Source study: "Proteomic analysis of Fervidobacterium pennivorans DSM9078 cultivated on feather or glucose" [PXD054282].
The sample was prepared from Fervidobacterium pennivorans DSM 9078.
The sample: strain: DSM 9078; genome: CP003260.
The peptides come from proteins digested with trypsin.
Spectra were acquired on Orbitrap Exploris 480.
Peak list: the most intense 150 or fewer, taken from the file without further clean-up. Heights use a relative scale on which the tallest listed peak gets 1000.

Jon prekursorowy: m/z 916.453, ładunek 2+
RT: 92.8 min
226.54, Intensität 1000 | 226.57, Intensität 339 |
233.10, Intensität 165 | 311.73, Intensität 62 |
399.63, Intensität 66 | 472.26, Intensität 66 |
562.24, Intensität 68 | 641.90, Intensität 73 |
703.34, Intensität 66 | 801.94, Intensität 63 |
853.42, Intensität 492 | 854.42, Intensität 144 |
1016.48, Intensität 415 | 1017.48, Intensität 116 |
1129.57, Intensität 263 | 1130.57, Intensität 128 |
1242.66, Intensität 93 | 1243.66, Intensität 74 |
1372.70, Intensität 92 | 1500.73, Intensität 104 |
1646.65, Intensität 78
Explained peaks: y7 (853.42), y8 +Y (1016.48), y9 +L (1129.57), y10 +L (1242.66), y12 +EE (1500.73), b2 +TM (233.10), y7 iso1 (854.42), y8 iso1 (1017.48), y9 iso1 (1130.57), y10 iso1 (1243.66)
Possible identities: {"TMVEELLYPSMYTVR": 0.90}
Molecular formula: C82H130N18O25S2; Backbone bonds with an ion: 6 of 14; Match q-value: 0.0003; Protein: GLUG motif-containing protein (Ferpe_1998, H9UEV3); Position in protein: 180-194; Protein's organism: Fervidobacterium pennivorans; Measured neutral mass: 1830.891 Da; Order taken from the database: T1-M2, P9-R15